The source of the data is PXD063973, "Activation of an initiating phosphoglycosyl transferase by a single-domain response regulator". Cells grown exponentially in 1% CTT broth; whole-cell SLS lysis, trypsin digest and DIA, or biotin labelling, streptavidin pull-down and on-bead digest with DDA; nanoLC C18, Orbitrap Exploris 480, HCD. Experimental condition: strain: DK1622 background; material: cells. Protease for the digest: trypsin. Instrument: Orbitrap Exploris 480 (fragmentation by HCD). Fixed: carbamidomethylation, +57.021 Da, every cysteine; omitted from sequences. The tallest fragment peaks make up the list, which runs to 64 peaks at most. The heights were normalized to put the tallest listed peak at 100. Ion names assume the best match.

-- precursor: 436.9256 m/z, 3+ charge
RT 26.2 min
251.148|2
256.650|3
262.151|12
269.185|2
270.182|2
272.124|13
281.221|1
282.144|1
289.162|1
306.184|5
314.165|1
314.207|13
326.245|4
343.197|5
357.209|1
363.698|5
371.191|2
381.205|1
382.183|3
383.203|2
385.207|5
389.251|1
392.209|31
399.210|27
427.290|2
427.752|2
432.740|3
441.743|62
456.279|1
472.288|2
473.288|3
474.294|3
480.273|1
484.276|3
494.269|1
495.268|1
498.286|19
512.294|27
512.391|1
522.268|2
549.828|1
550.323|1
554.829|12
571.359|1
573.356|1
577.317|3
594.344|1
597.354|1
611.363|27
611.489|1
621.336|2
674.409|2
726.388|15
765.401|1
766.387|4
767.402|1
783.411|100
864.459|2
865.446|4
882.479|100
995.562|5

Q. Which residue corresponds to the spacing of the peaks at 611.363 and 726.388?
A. Gap of 115.025 observed, consistent with residue mass 115.027 for aspartate (D).

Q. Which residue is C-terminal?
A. Arginine (R).

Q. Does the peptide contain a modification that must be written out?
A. The answer is no.

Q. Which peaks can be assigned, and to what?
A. {"y2": 262.151, "y3": 399.210, "y4": 512.294, "y4^2": 256.650, "y5": 611.363, "y5^2": 306.184, "y6": 726.388, "y6^2": 363.698, "y7": 783.411, "y7^2": 392.209, "y8": 882.479, "y8^2": 441.743, "y9": 995.562, "y9^2": 498.286, "y10^2": 554.829, "b3": 314.207, "b4": 427.290, "y3-NH3": 382.183, "y4-NH3": 495.268, "y7-H2O": 765.401, "y7-NH3": 766.387, "y7-H2O^2": 383.203, "y8-NH3": 865.446, "y8-H2O^2": 432.740, "internal LH": 251.148, "internal IVG": 270.182, "internal VGD": 272.124, "internal VLI": 326.245, "internal VGDV": 371.191, "internal IVGD": 385.207}

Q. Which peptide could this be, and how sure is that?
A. TVLIVGDVLHSR
Certainty: confident, 99%

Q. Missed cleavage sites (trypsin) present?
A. Missed cleavages: none.